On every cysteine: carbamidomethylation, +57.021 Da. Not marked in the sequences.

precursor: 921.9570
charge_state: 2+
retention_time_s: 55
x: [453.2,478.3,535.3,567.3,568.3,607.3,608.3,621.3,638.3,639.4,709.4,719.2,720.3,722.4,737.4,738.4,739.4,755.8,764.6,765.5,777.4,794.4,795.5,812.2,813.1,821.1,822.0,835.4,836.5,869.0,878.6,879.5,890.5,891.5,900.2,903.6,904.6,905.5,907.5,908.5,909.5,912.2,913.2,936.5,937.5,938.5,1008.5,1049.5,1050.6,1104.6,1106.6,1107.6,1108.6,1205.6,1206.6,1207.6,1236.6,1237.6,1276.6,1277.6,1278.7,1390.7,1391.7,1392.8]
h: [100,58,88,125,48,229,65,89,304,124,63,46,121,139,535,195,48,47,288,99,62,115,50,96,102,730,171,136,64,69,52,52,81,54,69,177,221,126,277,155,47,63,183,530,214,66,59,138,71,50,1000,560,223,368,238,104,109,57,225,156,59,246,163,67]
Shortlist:
- SDIHNAVGITLDETTTR, probability 99%
PTMs: none
Theoretical neutral mass: 1841.9119 Da
Precursor error: -6.8 ppm
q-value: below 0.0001
Observed mass: 1841.899 Da
Residues whose order the peaks leave open: T14-R17
Labelled peaks: {"453.2": "b4", "478.3": "y4", "567.3": "b5", "568.3": "b5 iso1", "607.3": "y5", "608.3": "y5 iso1", "621.3": "b6-NH3", "638.3": "b6", "639.4": "b6 iso1", "709.4": "a7", "720.3": "b7-NH3", "722.4": "y6", "737.4": "b7", "738.4": "b7 iso1", "764.6": "y14++", "777.4": "b8-NH3", "794.4": "b8", "795.5": "b8 iso1", "821.1": "y15++", "835.4": "y7", "836.5": "y7 iso1", "878.6": "y16++", "879.5": "a9", "890.5": "b9-NH3", "891.5": "b9-NH3 iso1", "907.5": "b9", "908.5": "b9 iso1", "913.2": "precursor-H2O++", "936.5": "y8", "937.5": "y8 iso1", "1008.5": "b10", "1049.5": "y9", "1050.6": "y9 iso1", "1104.6": "b11-NH3", "1106.6": "y10", "1107.6": "y10 iso1", "1205.6": "y11", "1206.6": "y11 iso1", "1236.6": "b12", "1237.6": "b12 iso1", "1276.6": "y12", "1277.6": "y12 iso1", "1390.7": "y13", "1391.7": "y13 iso1"}

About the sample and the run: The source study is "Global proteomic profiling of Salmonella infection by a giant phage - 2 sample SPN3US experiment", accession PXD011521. Proteins were proteolysed with trypsin. The data come from LTQ Orbitrap Velos. The fragment scans are low resolution (about ±0.5 m/z).